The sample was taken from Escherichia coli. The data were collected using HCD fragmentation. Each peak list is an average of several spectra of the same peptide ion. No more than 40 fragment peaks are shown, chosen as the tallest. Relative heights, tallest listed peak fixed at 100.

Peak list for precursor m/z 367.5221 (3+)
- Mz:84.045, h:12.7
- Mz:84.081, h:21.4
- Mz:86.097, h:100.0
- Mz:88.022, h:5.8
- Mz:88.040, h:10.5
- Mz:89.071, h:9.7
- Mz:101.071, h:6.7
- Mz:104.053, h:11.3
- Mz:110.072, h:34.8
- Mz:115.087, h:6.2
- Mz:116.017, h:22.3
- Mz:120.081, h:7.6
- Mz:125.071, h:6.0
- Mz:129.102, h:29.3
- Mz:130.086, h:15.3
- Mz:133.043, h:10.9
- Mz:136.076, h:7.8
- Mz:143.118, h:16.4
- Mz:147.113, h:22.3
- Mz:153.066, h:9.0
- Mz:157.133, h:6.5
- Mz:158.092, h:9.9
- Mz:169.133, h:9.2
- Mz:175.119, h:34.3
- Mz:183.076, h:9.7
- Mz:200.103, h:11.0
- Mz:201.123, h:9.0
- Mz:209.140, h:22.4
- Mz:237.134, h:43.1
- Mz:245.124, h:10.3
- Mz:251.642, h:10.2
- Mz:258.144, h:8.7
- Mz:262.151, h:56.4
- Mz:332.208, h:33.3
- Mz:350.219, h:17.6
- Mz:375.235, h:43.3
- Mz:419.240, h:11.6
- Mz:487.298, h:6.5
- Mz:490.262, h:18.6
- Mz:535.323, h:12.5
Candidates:
#1 HVLC(cam)TDISR (prob. 99%)
Modified residues: carbamidomethylation on C4
Elemental formula: C45H77N15O15S
Organism: Escherichia coli
Ion assignments: 175.12 = y1, 262.15 = y2, 375.24 = y3, 490.26 = y4, 237.13 = b2, 350.22 = b3, 158.09 = y1-NH3, 245.12 = y2-NH3, 332.21 = b3-H2O, 209.14 = a2, 201.12 = int. IS, 86.10 = Imm-L/I, 88.04 = Imm-D, 110.07 = Imm-H, 133.04 = Imm-C(cam)